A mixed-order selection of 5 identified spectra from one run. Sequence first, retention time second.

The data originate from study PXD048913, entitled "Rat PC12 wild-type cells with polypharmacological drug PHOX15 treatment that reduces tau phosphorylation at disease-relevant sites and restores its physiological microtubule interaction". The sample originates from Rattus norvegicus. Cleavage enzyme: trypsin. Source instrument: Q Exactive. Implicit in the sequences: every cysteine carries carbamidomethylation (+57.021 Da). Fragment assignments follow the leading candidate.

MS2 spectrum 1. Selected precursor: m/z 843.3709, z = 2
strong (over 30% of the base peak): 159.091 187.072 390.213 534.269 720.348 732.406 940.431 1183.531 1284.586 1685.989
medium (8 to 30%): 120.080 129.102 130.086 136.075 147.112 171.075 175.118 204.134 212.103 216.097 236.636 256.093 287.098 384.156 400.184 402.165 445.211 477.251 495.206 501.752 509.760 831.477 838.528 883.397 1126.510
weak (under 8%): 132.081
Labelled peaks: 940.431 -> y8, 159.091 -> W immonium, 534.269 -> y5, 1183.531 -> y10, 720.348 -> y6, 1284.586 -> y11, 187.072 -> b2, 390.213 -> y3, 216.097 -> int. SQ, 1126.510 -> y9, 204.134 -> y2, 147.112 -> y1, 129.102 -> y1-H2O, 136.075 -> Y immonium, 130.086 -> y1-NH3, 384.156 -> b4-H2O, 477.251 -> y4, 883.397 -> y7, 402.165 -> b4, 256.093 -> b3-H2O
First choice: DASQTGWGYWGSWGK
P(correct): 0.99
Eluted at 118.6 min

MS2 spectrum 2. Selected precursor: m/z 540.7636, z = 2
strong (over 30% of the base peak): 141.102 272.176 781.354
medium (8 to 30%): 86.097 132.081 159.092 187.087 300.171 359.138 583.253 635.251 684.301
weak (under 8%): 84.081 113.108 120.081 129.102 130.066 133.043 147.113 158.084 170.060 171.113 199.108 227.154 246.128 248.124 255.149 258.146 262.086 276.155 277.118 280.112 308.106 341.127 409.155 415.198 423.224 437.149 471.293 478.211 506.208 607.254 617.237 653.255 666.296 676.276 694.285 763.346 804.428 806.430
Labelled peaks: 781.354 -> y6, 272.176 -> a2, 86.097 -> L/I immonium, 300.171 -> b2, 684.301 -> y5, 159.092 -> W immonium, 583.253 -> y4, 359.138 -> int. PTC, 635.251 -> int. PTCFE, 341.127 -> int. PTC-H2O, 763.346 -> y6-H2O, 506.208 -> int. PTCF, 423.224 -> y3, 133.043 -> C(cam) immonium, 437.149 -> int. CFE, 147.113 -> y1, 308.106 -> int. CF, 129.102 -> y1-H2O, 84.081 -> K-NH3 immonium, 280.112 -> int. CF-CO, 276.155 -> y2, 199.108 -> int. PT, 171.113 -> int. PT-CO, 262.086 -> int. TC, 120.081 -> F immonium, 277.118 -> int. FE, 258.146 -> y2-H2O, 409.155 -> int. TCF, 666.296 -> y5-H2O
First choice: LWPTCFEK
P(correct): 0.98
Eluted at 92.6 min

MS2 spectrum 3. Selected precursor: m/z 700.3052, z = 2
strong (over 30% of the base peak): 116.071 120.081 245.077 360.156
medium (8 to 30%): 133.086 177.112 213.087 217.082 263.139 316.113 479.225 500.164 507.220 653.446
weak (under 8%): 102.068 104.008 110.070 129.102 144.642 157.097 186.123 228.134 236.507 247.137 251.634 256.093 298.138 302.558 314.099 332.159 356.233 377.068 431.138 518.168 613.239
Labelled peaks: 120.081 -> F immonium, 116.071 -> y1, 360.156 -> int. FPD, 245.077 -> b2, 213.087 -> int. PD, 217.082 -> a2, 263.139 -> y2, 507.220 -> y4-H2O, 500.164 -> b5-H2O, 316.113 -> b3, 613.239 -> b6-H2O, 431.138 -> b4, 518.168 -> b5
First choice: DEADSIFPDFFP
P(correct): 0.99
Eluted at 147.4 min

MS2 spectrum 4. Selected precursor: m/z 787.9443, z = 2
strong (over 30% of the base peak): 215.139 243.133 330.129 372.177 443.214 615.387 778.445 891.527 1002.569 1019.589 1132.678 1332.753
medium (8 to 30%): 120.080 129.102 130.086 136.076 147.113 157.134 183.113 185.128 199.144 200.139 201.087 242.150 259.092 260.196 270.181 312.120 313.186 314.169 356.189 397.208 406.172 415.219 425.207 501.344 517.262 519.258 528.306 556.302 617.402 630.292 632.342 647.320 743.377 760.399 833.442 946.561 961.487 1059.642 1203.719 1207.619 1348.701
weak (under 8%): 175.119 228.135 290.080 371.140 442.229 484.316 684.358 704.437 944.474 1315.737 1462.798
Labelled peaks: 243.133 -> b2, 891.527 -> y7, 215.139 -> a2, 778.445 -> y6, 1019.589 -> y8, 372.177 -> b3, 443.214 -> b4, 1132.678 -> y9, 1002.569 -> y8-NH3, 615.387 -> y5, 330.129 -> int. EEA, 1332.753 -> y11, 147.113 -> y1, 1203.719 -> y10, 260.196 -> y2, 519.258 -> int. QLYN, 242.150 -> int. LQ, 129.102 -> y1-H2O, 406.172 -> int. YNQ, 130.086 -> y1-NH3, 259.092 -> int. EE, 314.169 -> int. EAL, 312.120 -> int. EEA-H2O, 501.344 -> y4, 201.087 -> int. EA, 425.207 -> b4-H2O, 313.186 -> int. ALQ, 136.076 -> Y immonium, 157.134 -> int. AL-CO, 185.128 -> int. AL, 528.306 -> a5, 415.219 -> a4, 556.302 -> b5, 442.229 -> int. EALQ, 484.316 -> y4-NH3, 684.358 -> b6, 1315.737 -> y11-NH3
First choice: IEEALQLYNQIIK
P(correct): 0.99
Eluted at 113.4 min

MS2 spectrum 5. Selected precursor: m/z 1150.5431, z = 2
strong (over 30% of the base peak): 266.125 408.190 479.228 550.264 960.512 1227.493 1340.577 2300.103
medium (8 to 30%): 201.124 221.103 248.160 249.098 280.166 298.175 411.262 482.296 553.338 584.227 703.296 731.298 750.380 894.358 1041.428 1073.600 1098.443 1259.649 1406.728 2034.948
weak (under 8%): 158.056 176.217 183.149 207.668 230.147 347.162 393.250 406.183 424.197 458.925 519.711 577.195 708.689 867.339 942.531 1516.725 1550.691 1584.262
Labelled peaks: 1340.577 -> b11, 960.512 -> y9, 266.125 -> b2, 1227.493 -> b10, 550.264 -> y5, 479.228 -> y4, 408.190 -> y3, 2034.948 -> y18, 894.358 -> b7, 249.098 -> b2-NH3, 1259.649 -> y12, 1041.428 -> b8, 1406.728 -> y13, 280.166 -> int. PLS-H2O, 248.160 -> y2, 750.380 -> y7, 298.175 -> int. PLS, 731.298 -> b6, 584.227 -> b5, 482.296 -> int. PLSLA, 1073.600 -> y10, 201.124 -> int. LS, 411.262 -> int. LPLS, 703.296 -> a6, 1098.443 -> b9, 424.197 -> b4, 1550.691 -> b13, 230.147 -> y2-H2O, 406.183 -> b4-H2O
First choice: HQGTCFYFGELPLSLAACTK
P(correct): 0.99
Eluted at 113.6 min